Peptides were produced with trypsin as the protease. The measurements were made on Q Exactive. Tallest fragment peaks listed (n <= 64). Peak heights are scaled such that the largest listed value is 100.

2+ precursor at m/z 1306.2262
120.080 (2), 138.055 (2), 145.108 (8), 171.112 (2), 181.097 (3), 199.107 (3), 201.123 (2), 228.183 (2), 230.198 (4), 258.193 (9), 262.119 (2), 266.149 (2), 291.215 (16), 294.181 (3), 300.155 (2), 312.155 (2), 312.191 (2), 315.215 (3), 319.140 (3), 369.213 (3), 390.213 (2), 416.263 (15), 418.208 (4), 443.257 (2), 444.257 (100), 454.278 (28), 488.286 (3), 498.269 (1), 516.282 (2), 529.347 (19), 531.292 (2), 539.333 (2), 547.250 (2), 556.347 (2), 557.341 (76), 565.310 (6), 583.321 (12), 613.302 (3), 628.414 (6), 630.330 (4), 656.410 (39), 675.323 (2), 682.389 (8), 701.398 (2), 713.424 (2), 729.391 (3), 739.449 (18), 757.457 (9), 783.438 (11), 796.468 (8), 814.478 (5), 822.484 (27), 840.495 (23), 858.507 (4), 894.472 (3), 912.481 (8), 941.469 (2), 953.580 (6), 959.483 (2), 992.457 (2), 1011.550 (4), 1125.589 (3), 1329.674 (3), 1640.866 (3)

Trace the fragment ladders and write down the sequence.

The precursor sits at m/z 1306.2262 with charge 2+, so the neutral mass is 2610.438 Da.

y ladder, starting at 19.018 for water plus a proton, read from the C-terminus:
y1 291.215: +272.197 = K(+144.10)
y2 454.278: +163.063 = Y
y3 583.321: +129.043 = E
y4 682.389: +99.068 = V
y5 783.438: +101.049 = T
y6 912.481: +129.043 = E
y7 1011.550: +99.069 = V
y8 1125.589: +114.039 = N
y10 1329.674: +204.085 = a gap that fits F + G (order open)
y 1640.866: +311.192 = a stretch that the mass alone does not identify
MH+ - last y ion: 970.58 = a stretch that the mass alone does not identify

Start at 1.007 (a proton) and follow the b series from the N-terminus:
b1 258.193: +257.186 = L/I with the terminal +144.10
b2 315.215: +57.022 = G
b3 444.257: +129.042 = E
b4 557.341: +113.084 = L/I
b5 656.410: +99.069 = V
b6 757.457: +101.047 = T
b7 858.507: +101.050 = T

b 858.507 plus y 1640.866 differs from the neutral mass plus two protons by 113.08 = L/I

Combined: [iTRAQ4plex]-LGELVTTL<gap 311.192><gap 204.085>NVETVEYK[iTRAQ4plex]. These steps give only the mass of each gap. I and L are not distinguished.

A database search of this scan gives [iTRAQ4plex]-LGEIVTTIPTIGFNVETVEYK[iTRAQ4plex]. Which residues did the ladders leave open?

Gap 311.192 -> PTI (311.185)
Gap 204.085 -> GF (204.090)
Peptide mass: 2610.440 Da (calculated).

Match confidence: 0.99
Ions assigned:
291.22 → y(1)
454.28 → y(2)
583.32 → y(3)
682.39 → y(4)
783.44 → y(5)
912.48 → y(6)
1011.55 → y(7)
1125.59 → y(8)
1329.67 → y(10)
1640.87 → y(13)
258.19 → b(1)
315.22 → b(2)
444.26 → b(3)
557.34 → b(4)
656.41 → b(5)
757.46 → b(6)
858.51 → b(7)
565.31 → y(3)-H2O
894.47 → y(6)-H2O
539.33 → b(4)-H2O
739.45 → b(6)-H2O
840.50 → b(7)-H2O
953.58 → b(8)-H2O
230.20 → a(1)
416.26 → a(3)
529.35 → a(4)
628.41 → a(5)
171.11 → internal IG
181.10 → internal PT-H2O
199.11 → internal PT
201.12 → internal VT
262.12 → internal FN
294.18 → internal TIP-H2O
300.16 → internal GEI
312.19 → internal TIP
319.14 → internal GFN
369.21 → internal PTIG
418.21 → internal GFNV
516.28 → internal PTIGF
120.08 → imm. F
145.11 → intact tag